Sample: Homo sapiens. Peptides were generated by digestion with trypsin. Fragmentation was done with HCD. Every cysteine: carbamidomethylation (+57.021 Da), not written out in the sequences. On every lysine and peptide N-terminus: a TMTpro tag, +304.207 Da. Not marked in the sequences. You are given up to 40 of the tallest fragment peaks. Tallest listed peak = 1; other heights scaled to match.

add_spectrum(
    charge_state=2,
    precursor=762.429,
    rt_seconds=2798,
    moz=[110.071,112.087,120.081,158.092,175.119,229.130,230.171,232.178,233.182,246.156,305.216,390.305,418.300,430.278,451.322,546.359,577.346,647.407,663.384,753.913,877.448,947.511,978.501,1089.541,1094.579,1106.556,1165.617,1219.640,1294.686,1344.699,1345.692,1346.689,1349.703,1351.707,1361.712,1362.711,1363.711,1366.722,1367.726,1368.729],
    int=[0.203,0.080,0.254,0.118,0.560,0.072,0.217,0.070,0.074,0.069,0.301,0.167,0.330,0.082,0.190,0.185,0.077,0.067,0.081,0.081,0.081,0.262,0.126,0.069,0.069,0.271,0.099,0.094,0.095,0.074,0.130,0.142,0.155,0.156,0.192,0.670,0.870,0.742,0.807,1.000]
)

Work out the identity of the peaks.
mz,ion
175.119,y_1
246.156,y_2
430.278,y_4
577.346,y_5
877.448,y_8
978.501,y_9
1106.556,y_10
418.300,b_1
546.359,b_2
647.407,b_3
947.511,b_6
1094.579,b_7
1165.617,b_8
158.092,y_1-NH3
229.130,y_2-NH3
1089.541,y_10-NH3
390.305,a_1
753.913,precursor-NH3++
112.087,immonium R-NH3
120.081,immonium F
305.216,whole tag

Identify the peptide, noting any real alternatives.
LQTDGQFALAR
Probability correct: 99%